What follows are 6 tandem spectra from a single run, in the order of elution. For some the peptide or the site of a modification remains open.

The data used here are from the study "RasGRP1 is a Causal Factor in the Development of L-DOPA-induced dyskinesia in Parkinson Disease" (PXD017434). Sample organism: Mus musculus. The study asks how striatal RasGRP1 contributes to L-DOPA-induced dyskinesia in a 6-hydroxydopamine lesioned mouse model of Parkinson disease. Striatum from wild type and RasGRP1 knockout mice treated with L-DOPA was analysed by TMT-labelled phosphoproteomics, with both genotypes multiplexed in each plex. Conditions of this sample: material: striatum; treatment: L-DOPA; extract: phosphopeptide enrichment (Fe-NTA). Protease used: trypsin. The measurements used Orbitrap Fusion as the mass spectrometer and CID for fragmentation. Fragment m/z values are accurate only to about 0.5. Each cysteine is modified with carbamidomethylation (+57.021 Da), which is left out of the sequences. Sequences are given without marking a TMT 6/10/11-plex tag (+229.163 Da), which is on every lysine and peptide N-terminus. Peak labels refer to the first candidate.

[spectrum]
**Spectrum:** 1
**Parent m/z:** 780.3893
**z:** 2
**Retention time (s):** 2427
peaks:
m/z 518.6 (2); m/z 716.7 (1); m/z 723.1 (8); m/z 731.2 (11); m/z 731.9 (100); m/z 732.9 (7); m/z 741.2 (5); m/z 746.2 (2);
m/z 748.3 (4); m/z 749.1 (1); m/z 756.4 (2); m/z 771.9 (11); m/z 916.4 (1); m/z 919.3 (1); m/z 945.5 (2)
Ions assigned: {"p-H3PO4++": 731.9}
Ranked matches:
1. AGSAETES[+79.9663]AAK 0.50
2. AGS[+79.9663]AETESAAK 0.05
The fragments leave the site open.

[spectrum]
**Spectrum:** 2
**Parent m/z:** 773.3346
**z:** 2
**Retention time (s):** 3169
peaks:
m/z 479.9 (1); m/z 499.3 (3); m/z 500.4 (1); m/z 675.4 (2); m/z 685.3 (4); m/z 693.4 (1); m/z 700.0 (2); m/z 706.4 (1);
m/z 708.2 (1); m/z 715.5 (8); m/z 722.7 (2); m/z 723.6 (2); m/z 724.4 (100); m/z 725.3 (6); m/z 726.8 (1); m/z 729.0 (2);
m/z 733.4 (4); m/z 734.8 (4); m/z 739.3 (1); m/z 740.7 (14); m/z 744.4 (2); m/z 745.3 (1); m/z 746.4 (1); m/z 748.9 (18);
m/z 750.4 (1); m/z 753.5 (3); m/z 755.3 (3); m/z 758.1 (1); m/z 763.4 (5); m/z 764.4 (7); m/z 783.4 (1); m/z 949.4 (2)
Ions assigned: {"p-H3PO4++": 724.4, "p-H2O++": 764.4, "y7": 763.4, "b5-H3PO4": 685.3, "b3-H3PO4": 499.3, "a5": 755.3, "y9": 949.4, "b3-H3PO4 iso1": 500.4}
Ranked matches:
1. AES[+79.9663]ADSLGSEDR 0.60

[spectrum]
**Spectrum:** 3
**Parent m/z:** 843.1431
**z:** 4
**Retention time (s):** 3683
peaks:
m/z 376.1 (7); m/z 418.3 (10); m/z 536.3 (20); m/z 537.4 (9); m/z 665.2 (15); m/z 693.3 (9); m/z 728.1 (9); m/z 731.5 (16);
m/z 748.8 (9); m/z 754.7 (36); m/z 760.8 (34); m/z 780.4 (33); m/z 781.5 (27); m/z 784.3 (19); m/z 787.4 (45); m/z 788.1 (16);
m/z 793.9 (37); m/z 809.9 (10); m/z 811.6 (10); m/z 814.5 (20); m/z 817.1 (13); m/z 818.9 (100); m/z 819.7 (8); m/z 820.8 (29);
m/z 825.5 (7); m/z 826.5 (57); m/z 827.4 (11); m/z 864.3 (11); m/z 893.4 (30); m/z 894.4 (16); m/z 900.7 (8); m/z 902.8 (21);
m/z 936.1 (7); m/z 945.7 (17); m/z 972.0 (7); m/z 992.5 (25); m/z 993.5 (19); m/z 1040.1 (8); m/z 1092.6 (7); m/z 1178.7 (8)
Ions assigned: {"p-H3PO4++++": 818.9, "y12++": 826.5, "b18-H3PO4+++ or b17+++": 760.8, "y4": 780.4, "y5": 893.4, "y6": 992.5, "y2": 536.3, "y6 iso1": 993.5, "b22+++": 945.7, "y5 iso1": 894.4, "y3": 665.2, "b20+++": 864.3, "y2 iso1": 537.4, "y1": 376.1, "y16-H2O++": 1092.6, "a5": 825.5}
Ranked matches:
1. NHRESNSNQCVYAAHNS[+79.9663]VVIDECK 0.40
2. NHRES[+79.9663]NSNQCVYAAHNSVVIDECK 0.30
3. NHRESNS[+79.9663]NQCVYAAHNSVVIDECK 0.10
4. NHRESNSNQCVY[+79.9663]AAHNSVVIDECK 0.05
The fragments leave the site open.

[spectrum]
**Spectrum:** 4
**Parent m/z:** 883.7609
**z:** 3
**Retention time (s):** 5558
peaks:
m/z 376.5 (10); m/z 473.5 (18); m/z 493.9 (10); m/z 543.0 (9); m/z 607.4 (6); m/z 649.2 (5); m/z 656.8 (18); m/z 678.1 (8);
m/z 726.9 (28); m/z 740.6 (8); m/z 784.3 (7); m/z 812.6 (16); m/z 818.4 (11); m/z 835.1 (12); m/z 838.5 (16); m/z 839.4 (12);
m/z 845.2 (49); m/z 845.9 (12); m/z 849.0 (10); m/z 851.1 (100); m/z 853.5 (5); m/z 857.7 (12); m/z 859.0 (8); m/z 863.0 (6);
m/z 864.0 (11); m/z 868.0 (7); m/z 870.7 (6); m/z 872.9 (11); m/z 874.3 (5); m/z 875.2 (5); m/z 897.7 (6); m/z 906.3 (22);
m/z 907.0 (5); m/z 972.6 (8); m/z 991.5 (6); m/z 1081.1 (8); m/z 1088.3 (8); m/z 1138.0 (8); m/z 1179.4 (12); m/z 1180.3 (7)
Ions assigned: {"p-H3PO4+++": 851.1, "y11++ or b9-H2O++": 726.9, "b13-H3PO4++ or b12++": 906.3, "b7++": 656.8, "y2": 473.5, "y5": 838.5, "b12-H3PO4++": 857.7, "b5-H3PO4++": 493.9, "y1": 376.5, "b11++": 849.0, "b5++": 543.0, "y5-H3PO4": 740.6, "y11-H3PO4++": 678.1, "b10++": 784.3, "b12-H2O++": 897.7}
Ranked matches:
1. KNS[+79.9663]TDLDSAPEDPTS[+79.9663]PK 0.60
2. KNST[+79.9663]DLDSAPEDPTS[+79.9663]PK 0.30
3. KNS[+79.9663]TDLDSAPEDPT[+79.9663]SPK 0.05
The fragments leave the site open.

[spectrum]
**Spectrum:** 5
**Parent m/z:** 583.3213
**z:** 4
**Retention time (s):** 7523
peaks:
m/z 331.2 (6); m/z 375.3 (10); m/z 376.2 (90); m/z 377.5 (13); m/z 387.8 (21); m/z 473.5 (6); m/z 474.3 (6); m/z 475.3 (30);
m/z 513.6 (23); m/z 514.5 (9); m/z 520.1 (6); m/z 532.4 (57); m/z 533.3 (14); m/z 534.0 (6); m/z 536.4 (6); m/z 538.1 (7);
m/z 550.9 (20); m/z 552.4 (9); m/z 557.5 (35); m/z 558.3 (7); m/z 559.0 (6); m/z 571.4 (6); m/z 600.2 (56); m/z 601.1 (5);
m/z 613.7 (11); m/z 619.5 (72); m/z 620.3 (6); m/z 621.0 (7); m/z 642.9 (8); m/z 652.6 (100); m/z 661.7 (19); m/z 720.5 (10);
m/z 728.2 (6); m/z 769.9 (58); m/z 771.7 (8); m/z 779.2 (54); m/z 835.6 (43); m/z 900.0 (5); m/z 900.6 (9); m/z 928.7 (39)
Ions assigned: {"y1": 376.2, "b10-H2O++": 769.9, "y3": 532.4, "b10++": 779.2, "b11++": 835.6, "b13++": 928.7, "y2": 475.3, "y5++": 387.8, "y3 iso1": 533.3, "b9-H2O++": 720.5, "y4++": 331.2, "b12++": 900.0}
Ranked matches:
1. MSKS[+79.9663]PVDSSVLEGVK 0.40
2. MSKSPVDS[+79.9663]SVLEGVK 0.25
3. MSKSPVDSS[+79.9663]VLEGVK 0.20
4. MS[+79.9663]KSPVDSSVLEGVK 0.05
The fragments leave the site open.

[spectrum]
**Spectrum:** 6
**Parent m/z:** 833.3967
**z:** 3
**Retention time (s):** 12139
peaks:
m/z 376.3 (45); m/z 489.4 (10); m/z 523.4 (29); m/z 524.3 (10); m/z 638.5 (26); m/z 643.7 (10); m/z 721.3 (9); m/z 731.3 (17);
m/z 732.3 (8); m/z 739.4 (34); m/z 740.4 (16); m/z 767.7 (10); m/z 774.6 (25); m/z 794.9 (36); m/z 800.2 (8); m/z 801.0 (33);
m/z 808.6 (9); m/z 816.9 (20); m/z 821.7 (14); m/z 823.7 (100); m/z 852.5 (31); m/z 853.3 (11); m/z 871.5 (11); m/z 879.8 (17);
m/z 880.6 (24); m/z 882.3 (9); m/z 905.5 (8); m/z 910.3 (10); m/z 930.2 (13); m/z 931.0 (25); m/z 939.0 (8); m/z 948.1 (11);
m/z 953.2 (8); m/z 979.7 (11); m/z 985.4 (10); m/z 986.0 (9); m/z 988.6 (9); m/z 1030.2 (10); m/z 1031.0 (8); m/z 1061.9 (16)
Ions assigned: {"b12++": 823.7, "y1": 376.3, "y4": 739.4, "y5": 852.5, "y2": 523.4, "y3": 638.5, "b12-H3PO4++": 774.6, "b13++": 879.8, "y4 iso1": 740.4, "y5 iso1": 853.3, "y2 iso1": 524.3, "b6": 910.3, "b15-H3PO4++": 939.0}
Ranked matches:
1. EVS[+79.9663]ADVSEEENFLTDFK via the M+1 peak 0.90
Intensity explained: 50%